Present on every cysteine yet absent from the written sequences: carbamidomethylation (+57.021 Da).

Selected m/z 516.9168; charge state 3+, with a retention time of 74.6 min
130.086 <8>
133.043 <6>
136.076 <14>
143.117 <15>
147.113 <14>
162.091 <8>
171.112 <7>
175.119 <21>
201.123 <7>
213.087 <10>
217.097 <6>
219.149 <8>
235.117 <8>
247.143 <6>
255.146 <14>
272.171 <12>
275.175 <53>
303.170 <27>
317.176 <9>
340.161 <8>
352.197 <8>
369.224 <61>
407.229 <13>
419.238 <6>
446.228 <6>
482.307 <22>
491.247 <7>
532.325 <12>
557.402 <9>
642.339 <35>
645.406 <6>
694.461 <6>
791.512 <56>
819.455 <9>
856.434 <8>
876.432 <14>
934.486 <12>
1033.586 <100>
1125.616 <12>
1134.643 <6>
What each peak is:
* 133.043 = imm(C(cam))
* 136.076 = imm(Y)
* 143.117 = a_2
* 171.112 = b_2
* 175.119 = y_1
* 255.146 = y_2-NH3
* 272.171 = y_2
* 352.197 = y_3-NH3
* 369.224 = y_3
* 482.307 = y_4
* 642.339 = y_5
* 856.434 = y_7
Match: GIETEYDVCIPPR (prob. 0.50); or GLETEYDVCIPPR (prob. 0.50)
Mass alone cannot separate the I and L versions.
Measured neutral mass: 1547.729 Da

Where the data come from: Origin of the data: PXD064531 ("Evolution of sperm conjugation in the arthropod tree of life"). Proteolysis: trypsin. Data were collected on Orbitrap Fusion Lumos.